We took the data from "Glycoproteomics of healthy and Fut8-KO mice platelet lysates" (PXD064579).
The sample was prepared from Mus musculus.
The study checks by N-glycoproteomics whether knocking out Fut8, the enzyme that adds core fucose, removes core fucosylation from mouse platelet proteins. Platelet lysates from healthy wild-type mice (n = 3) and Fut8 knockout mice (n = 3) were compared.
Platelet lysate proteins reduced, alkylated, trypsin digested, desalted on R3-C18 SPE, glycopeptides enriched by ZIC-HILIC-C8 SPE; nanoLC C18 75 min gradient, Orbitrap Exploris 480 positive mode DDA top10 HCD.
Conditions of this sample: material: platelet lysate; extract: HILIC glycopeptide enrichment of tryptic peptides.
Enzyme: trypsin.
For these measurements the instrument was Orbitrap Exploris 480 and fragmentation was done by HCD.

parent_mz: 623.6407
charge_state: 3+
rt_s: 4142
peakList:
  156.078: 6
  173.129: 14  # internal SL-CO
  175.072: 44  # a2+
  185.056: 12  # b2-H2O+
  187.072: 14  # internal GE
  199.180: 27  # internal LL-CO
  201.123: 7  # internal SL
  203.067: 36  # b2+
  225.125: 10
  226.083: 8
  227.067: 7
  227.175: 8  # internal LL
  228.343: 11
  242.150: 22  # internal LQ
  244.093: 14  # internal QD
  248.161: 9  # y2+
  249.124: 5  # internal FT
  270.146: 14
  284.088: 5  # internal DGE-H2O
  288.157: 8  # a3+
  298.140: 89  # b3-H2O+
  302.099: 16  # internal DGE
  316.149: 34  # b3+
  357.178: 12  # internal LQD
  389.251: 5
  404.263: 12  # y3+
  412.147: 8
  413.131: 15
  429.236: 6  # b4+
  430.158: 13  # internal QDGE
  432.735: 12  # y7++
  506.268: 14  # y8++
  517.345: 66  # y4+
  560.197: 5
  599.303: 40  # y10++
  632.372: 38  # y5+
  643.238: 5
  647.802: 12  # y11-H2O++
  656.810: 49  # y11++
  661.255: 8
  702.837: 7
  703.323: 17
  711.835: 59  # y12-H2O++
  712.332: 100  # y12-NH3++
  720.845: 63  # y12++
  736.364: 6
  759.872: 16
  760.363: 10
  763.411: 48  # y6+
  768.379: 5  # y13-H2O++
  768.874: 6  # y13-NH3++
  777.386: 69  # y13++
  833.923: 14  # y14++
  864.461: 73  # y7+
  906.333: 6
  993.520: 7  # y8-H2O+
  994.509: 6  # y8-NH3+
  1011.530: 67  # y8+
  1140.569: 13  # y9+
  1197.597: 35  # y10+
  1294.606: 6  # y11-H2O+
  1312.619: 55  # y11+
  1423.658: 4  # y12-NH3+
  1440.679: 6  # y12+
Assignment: DSLLQDGEFTMDLRTK [99%]
Chemical formula: C79H129N21O29S
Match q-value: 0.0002
Protein match: Profilin-1 (Pfn1, P62962)
Location: 76-91
Order not shown by the fragments: D1-S2, T15-K16